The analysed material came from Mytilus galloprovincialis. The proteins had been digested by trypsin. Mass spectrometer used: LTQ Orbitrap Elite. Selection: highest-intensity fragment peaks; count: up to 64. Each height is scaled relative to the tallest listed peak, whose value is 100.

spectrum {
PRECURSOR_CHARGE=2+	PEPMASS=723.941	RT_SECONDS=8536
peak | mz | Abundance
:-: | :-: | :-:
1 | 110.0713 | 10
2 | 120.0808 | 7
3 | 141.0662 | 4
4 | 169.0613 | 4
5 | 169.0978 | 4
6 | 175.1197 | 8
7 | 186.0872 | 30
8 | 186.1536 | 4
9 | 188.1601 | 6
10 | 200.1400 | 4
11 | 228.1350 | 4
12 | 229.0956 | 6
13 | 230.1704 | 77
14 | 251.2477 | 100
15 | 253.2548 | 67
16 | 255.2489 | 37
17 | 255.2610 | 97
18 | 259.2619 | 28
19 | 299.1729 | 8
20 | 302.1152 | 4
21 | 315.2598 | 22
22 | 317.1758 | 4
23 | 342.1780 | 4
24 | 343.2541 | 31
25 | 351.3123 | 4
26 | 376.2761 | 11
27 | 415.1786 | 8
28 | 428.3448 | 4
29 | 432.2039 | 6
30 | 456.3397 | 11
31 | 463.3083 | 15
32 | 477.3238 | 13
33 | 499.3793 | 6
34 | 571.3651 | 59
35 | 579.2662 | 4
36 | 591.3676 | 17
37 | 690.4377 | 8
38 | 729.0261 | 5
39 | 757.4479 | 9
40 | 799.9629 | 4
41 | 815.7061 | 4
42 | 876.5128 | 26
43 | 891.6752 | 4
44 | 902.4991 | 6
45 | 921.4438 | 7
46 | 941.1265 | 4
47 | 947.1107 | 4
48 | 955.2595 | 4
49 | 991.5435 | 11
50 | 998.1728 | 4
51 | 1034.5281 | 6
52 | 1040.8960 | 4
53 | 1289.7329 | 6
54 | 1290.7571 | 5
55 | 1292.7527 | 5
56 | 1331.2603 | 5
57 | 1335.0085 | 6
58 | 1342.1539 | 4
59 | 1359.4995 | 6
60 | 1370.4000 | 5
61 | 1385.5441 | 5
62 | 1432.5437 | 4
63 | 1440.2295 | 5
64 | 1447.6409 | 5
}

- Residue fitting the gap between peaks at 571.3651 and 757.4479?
  The observed gap, 186.0828, agrees with the residue mass of tryptophan (W), 186.0793.

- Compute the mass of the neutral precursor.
  1445.867 Da, from (m/z − 1.00728) × 2.

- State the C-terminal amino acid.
  Lysine (K)

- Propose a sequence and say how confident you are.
  (+229.16)-LLN(+0.98)WVQSK(+229.16) [99%]

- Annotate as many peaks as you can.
  intact tag: 230.1704
a1+: 315.2598
b1+: 343.2541
y1+: 376.2761
a2+: 428.3448
b2+: 456.3397
y2+: 463.3083
b3+: 571.3651
y3+: 591.3676
y4+: 690.4377
b4+: 757.4479
y5+: 876.5128
y6+: 991.5435

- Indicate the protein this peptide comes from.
  Calponin-homology (CH) domain-containing protein (MGAL_10B092334B, A0A8B6CEG0), residues 22 to 29 (not unique: other genes encoding it, 2).